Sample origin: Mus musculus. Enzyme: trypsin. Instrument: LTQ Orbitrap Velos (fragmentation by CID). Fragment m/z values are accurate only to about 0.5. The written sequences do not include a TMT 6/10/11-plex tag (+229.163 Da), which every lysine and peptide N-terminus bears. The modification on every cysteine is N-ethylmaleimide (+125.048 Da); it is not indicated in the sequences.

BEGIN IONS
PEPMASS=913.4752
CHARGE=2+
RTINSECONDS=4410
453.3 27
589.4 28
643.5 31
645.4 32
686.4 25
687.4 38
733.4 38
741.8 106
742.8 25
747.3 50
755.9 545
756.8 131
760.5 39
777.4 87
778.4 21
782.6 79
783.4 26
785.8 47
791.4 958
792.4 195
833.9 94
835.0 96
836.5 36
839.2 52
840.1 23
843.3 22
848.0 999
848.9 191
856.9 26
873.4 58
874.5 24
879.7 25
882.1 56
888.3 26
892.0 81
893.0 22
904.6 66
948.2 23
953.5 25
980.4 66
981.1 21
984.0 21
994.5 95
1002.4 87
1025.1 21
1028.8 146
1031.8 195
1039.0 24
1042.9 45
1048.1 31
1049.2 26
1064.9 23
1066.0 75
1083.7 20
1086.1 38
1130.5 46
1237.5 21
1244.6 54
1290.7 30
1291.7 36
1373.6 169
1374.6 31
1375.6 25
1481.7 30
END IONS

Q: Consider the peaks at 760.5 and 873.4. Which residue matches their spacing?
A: The separation is 112.9, consistent with leucine or isoleucine (L/I) at residue mass 113.1.

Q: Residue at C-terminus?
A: Leucine or isoleucine, symbol L/I.

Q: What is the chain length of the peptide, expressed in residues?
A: It has 14 residues.

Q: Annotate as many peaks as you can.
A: 453.3 y4 | 953.5 y8 | 1237.5 y11 +GNI | 1481.7 y13 +LM | 741.8 y13^2 | 589.4 b3 +DLM | 760.5 b5 +GN | 873.4 b6 +I | 1002.4 b7 +E | 1130.5 b8 +Q | 1244.6 b9 +N | 1373.6 b10 +E | 755.9 b11^2 +H | 791.4 b12^2 +A | 848.0 b13^2 +I | 874.5 b6 M+1 | 1374.6 b10 M+1

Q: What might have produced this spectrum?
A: DLMGNIEQNEHAII
ID confidence: very strong, 99%
Also possible: none found

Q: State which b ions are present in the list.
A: b3, b5, b6, b7, b8, b9, b10, b11, b12 and b13.

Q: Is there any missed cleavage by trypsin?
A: It has none.

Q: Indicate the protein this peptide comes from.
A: Macrophage mannose receptor 1 (Mrc1, Q61830), residues 1443 to 1456.